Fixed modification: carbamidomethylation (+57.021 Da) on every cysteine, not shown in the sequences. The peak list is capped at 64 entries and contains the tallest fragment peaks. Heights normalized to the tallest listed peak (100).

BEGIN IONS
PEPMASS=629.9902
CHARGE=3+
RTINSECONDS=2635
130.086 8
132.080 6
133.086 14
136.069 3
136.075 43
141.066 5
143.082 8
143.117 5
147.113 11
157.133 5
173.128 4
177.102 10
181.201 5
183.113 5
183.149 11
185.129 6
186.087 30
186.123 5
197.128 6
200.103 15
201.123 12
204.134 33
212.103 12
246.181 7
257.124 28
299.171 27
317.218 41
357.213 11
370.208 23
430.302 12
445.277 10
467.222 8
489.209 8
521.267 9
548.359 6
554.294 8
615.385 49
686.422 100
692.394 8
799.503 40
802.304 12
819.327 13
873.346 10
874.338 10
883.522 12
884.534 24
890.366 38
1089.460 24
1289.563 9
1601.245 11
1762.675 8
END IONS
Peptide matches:
1) NPNYNSEAAQIAGQILGK, probability 50%
2) NPNYNSEAAQLAGQILGK, probability 50%
The I/L forms fit the peaks equally well.
Ions assigned for the first candidate:
m/z 130.086: y1-NH3
m/z 136.075: Y immonium
m/z 143.082: internal AA
m/z 147.113: y1
m/z 157.133: internal IA-CO
m/z 185.129: internal IA
m/z 186.087: internal GQ
m/z 186.123: y2-H2O
m/z 200.103: internal AQ
m/z 204.134: y2
m/z 212.103: b2
m/z 257.124: internal AGQ
m/z 299.171: internal GQI
m/z 317.218: y3
m/z 370.208: internal QIAG
m/z 430.302: y4
m/z 489.209: b4
m/z 615.385: y6
m/z 686.422: y7
m/z 799.503: y8
m/z 802.304: b7-NH3
m/z 819.327: b7
m/z 890.366: b8
m/z 1089.460: b10

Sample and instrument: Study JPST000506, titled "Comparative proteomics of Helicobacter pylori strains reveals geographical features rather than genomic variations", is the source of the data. Proteolysis: trypsin.